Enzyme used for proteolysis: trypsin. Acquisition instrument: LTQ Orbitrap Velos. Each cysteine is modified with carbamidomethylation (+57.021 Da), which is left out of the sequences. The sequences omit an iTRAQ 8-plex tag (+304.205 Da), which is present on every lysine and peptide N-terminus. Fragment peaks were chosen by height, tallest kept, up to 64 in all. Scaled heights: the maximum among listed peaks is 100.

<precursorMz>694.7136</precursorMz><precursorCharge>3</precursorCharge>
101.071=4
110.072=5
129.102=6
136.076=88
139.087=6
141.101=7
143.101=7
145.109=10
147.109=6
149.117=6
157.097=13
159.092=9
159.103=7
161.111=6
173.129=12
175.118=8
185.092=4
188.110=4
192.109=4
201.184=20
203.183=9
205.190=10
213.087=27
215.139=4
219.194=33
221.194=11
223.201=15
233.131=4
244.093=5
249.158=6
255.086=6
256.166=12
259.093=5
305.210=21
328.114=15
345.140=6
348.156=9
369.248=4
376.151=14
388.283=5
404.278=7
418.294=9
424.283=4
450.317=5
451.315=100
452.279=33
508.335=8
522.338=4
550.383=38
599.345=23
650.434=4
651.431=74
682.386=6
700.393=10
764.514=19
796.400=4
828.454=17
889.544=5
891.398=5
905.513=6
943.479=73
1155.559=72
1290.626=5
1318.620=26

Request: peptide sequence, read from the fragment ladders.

The neutral mass of the precursor (m/z 694.7136, 3+) is 2081.119 Da.

y series (read from the C-terminus; start 19.018, water plus a proton):
y1 451.315: +432.297 = K(+304.21)
y2 550.383: +99.068 = V
y3 651.431: +101.048 = T
y4 764.514: +113.083 = L/I
Step from the last y ion to MH+: 1317.61 = a gap of unknown composition

Reading the b ions from the N-terminus, with a proton (1.007) as the start:
b1 452.279: +451.272 = F with the terminal +304.21
b2 599.345: +147.066 = F
b3 700.393: +101.048 = T
b4 828.454: +128.061 = Q
b5 943.479: +115.025 = D
b7 1155.559: +212.080 = a gap (could be D + P, in either order)
b8 1318.620: +163.061 = Y

These singly charged ions give only part of the sequence: FFTQD<gap 212.080>YLTVK. Read L as L or I.

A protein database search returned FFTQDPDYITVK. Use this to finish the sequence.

212.080 = PD (calculated 212.080)
The whole peptide comes to 2081.129 Da, against 2081.119 measured.

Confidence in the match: near certain
Fragment assignments: y1 +K = 451.315, y2 +V = 550.383, y3 +T = 651.431, y4 +I = 764.514, b1 +F = 452.279, b2 +F = 599.345, b3 +T = 700.393, b4 +Q = 828.454, b5 +D = 943.479, b7 +PD = 1155.559, b8 +Y = 1318.620, b3-H2O = 682.386, a1 = 424.283, a8 = 1290.626, DP-CO internal = 185.092, DP internal = 213.087, IT internal = 215.139, QD internal = 244.093, DPD internal = 328.114, TQD internal = 345.140, PDY internal = 376.151, imm(Q) = 101.071, imm(Y) = 136.076, tag ion = 305.210